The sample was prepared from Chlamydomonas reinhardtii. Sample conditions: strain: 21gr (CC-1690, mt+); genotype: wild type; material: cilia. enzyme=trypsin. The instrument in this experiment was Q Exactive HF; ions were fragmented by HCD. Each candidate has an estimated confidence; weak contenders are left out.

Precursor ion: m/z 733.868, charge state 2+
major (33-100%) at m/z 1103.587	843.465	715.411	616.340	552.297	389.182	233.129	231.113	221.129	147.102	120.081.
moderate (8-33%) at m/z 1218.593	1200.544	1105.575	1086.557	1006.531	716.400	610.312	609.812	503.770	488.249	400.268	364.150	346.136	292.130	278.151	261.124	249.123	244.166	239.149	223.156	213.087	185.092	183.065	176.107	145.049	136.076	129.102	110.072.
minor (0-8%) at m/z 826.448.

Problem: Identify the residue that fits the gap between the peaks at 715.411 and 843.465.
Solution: The residue matching the gap of 128.054 is glutamine (Q), residue mass 128.059.

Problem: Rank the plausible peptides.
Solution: FTDPYQVSERPK, 99%

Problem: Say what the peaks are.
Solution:
mz,ion
120.081,Imm-F
552.297,y9^2
1103.587,y9
616.340,y5
715.411,y6
233.129,PY-CO internal
843.465,y7
221.129,a2
389.182,PYQ internal
231.113,b2-H2O
136.076,Imm-Y
261.124,PY internal
1006.531,y8
346.136,b3-H2O
364.150,b3
400.268,y3
249.123,b2
488.249,PYQV internal
610.312,y10^2 M+1
129.102,y1-H2O
244.166,y2
1086.557,y9-NH3
185.092,DP-CO internal
213.087,DP internal
292.130,YQ internal
503.770,y8^2
609.812,y10^2
826.448,y7-NH3

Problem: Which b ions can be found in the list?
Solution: b2 and b3.